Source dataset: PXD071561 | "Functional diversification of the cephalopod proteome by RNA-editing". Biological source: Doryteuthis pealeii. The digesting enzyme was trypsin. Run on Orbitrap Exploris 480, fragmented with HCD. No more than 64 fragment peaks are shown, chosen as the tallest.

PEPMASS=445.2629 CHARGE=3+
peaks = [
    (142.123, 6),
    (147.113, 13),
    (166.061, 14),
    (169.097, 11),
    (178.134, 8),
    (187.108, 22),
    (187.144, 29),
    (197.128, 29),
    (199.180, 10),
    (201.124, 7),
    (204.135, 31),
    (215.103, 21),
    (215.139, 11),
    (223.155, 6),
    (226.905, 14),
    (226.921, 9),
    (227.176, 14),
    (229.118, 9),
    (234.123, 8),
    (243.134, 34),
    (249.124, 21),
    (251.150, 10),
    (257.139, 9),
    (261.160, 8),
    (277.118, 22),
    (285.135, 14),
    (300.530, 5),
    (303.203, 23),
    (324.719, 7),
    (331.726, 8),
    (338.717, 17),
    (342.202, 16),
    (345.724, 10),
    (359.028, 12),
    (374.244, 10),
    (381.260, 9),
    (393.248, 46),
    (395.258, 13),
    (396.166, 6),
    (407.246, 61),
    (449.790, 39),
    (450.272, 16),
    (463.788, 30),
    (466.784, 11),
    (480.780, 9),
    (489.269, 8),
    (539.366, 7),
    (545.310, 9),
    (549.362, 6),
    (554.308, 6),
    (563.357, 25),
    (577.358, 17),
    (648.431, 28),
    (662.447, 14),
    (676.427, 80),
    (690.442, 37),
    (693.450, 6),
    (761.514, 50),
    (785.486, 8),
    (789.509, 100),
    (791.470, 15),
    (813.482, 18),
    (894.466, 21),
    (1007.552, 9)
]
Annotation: 251.150 b2 +LH, 577.358 b5 +RLG, 690.442 b6 +L, 345.724 b6(2+), 789.509 b7 +V, 395.258 b7(2+), 463.788 b8(2+) +H, 243.134 y2-H2O, 223.155 a2, 549.362 a5, 662.447 a6, 761.514 a7
Likeliest peptide: LHRLGLVHFEL
Conf.: confident
Theoretical neutral mass: 1332.7666 Da; Precursor mass error: +0.2 ppm; Matched intensity: 27%; Observed mass: 1332.767 Da; Termini: one end was not made by the enzyme; Order not fixed by the main ion series: L1-H2, R3-G5, F9-L11